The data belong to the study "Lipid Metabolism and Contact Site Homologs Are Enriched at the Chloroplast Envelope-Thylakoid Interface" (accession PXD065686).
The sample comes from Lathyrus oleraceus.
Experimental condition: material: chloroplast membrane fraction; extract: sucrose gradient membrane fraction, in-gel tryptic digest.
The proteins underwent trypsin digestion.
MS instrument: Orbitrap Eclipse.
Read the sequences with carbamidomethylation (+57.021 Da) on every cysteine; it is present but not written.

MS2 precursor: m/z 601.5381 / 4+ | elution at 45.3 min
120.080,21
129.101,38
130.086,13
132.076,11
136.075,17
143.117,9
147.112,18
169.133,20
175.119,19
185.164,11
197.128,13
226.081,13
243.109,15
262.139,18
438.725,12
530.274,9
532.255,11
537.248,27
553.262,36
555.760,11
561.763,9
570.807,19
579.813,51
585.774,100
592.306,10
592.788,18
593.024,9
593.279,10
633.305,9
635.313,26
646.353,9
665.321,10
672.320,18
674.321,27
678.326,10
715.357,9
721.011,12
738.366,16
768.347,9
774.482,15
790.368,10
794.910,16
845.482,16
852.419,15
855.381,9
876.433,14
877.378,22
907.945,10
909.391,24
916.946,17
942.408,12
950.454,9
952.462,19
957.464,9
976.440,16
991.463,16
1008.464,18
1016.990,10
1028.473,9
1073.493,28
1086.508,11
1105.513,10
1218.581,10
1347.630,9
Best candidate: NQGAEAEDLKEGGLDTELRDDK [very strong, 99%]
Intensity explained: 38% | Backbone bonds with an ion: 14 of 21 | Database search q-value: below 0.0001 | Protein: AIG1-type G domain-containing protein (KIW84_050072, A0A9D4WIU8) | Organism: Pisum sativum | Order not shown by the fragments: N1-Q2, G3-A4, G12-L14, T16-E17, L18-D20
Peak assignments:
| m/z | ion |
|---|---|
| 147.112 | y1 +K |
| 262.139 | y2 +D |
| 646.353 | y5 +LRD |
| 876.433 | y7 +TE |
| 438.725 | y7++ |
| 991.463 | y8 +D |
| 1218.581 | y11 +GGL |
| 1347.630 | y12 +E |
| 674.321 | y12++ |
| 738.366 | y13++ +K |
| 794.910 | y14++ +L |
| 530.274 | y14+++ |
| 852.419 | y15++ +D |
| 916.946 | y16++ +E |
| 952.462 | y17++ +A |
| 635.313 | y17+++ |
| 1016.990 | y18++ +E |
| 678.326 | y18+++ |
| 721.011 | y20+++ +GA |
| 243.109 | b2 +NQ |
| 593.279 | b11++ |
| 129.101 | y1-H2O |
| 130.086 | y1-NH3 |
| 665.321 | y12-H2O++ |
| 907.945 | y16-H2O++ |
| 1008.464 | y18-NH3++ |
| 226.081 | b2-NH3 |